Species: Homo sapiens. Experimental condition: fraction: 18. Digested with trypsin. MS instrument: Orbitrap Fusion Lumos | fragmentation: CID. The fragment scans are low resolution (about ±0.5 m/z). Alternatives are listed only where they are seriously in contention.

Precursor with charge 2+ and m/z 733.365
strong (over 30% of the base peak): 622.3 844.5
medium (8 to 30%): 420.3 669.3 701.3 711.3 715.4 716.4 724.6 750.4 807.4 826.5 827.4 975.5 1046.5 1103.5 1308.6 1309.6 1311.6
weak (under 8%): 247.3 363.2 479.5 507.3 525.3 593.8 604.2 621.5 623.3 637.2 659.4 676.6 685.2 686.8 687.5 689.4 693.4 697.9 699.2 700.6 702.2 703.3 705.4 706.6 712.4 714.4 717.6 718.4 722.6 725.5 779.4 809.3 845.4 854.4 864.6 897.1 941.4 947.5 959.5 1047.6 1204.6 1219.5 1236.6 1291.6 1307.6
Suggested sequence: [TMT6plex]-W[Trp->Kynurenin]SDQGPAQTSR 0.90
Mods: a TMT 6/10/11-plex tag on the N-terminus and oxidation to kynurenine on W1; Molecular formula: C58[13C]4H97N18[15N]O22; Calculated monoisotopic mass: 1464.7160 Da; Share of listed intensity explained: 68%; Protein's organism: Homo sapiens; Precursor neutral mass: 1464.715 Da; Residues whose order the peaks leave open: P6-A7
Fragment matches: 363.2 (y3); 659.4 (y6); 716.4 (y7); 844.5 (y8); 959.5 (y9); 1046.5 (y10); 420.3 (b1); 507.3 (b2); 622.3 (b3); 750.4 (b4); 807.4 (b5); 975.5 (b7); 1103.5 (b8); 1204.6 (b9); 1291.6 (b10); 826.5 (y8-H2O); 827.4 (y8-NH3); 941.4 (y9-H2O); 604.2 (b3-H2O); 779.4 (a5); 724.6 (p-H2O²⁺); 623.3 (b3 iso1); 717.6 (y7 iso1); 845.4 (y8 iso1); 1047.6 (y10 iso1)